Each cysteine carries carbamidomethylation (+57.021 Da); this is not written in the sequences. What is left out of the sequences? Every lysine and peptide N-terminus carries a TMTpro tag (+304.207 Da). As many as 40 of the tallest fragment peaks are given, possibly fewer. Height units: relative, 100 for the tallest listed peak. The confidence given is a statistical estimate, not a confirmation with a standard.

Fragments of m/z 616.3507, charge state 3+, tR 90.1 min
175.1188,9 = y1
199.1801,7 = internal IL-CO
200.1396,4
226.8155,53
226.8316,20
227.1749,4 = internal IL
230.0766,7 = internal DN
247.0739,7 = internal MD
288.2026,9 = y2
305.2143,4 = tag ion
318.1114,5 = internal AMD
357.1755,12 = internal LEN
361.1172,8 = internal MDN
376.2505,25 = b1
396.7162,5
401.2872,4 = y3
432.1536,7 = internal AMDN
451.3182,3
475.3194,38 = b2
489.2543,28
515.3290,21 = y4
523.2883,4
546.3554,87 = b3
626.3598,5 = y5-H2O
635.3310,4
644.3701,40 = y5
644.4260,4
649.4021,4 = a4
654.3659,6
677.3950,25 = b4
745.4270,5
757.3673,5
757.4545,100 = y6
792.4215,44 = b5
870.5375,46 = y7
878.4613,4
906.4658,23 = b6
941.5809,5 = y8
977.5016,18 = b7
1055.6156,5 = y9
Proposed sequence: AVAMDNAILENILR (0.99)
Modified residues: only the fixed ones; Theoretical neutral mass: 1846.0307 Da; Error: -0.2 ppm; Intensity explained: 80%; Backbone bonds with an ion: 13 of 13; Observed mass: 1846.030 Da; Order not shown by the fragments: none

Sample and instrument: The proteins were cleaved with trypsin. Instrument: Orbitrap Fusion Lumos.